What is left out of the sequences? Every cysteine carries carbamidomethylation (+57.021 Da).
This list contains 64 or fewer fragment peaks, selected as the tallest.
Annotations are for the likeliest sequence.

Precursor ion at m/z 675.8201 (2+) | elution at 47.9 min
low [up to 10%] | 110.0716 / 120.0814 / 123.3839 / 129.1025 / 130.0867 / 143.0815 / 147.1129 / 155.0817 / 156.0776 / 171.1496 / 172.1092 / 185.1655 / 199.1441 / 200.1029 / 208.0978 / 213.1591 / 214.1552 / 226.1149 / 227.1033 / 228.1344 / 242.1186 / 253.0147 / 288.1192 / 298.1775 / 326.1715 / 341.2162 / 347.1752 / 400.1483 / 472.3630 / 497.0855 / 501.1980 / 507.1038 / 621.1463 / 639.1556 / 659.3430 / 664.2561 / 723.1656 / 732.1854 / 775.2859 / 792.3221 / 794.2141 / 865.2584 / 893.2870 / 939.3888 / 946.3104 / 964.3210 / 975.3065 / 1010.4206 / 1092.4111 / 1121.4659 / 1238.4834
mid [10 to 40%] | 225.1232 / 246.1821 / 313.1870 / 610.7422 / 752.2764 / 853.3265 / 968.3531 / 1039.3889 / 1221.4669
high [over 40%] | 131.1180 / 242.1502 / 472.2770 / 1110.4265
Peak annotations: y1 (156.0776), y3 (400.1483), y4 (501.1980), y5 (664.2561), y6 (792.3221), y7 (939.3888), y8 (1010.4206), b2 (213.1591), b3 (341.2162), y6-17 (775.2859), y9-17 (1121.4659), a2 (185.1655), immonium H (110.0716), immonium F (120.0814)
Putative IDs:
1. LVQAFQYTDEH	90%
Elemental formula: C61H87N15O20 | Bonds covered: 8 of 10 | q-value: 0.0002 | From protein: Peroxiredoxin-2 (PRDX2, P32119) | Taxon: Homo sapiens | Observed mass: 1349.626 Da

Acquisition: The sample comes from Homo sapiens. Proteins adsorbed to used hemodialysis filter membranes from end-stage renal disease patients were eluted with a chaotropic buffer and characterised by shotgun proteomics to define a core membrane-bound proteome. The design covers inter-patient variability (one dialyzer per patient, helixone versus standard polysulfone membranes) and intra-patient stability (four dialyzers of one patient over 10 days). Conditions of this sample: material: hemodialysis membrane eluate; clinical group: end stage renal disease; treatment: hemodialysis; extract: chaotropic buffer elution; time: day 5; method: Orbitrap Exploris 480 with FAIMS. Protease for the digest: trypsin. The method of fragmentation was HCD.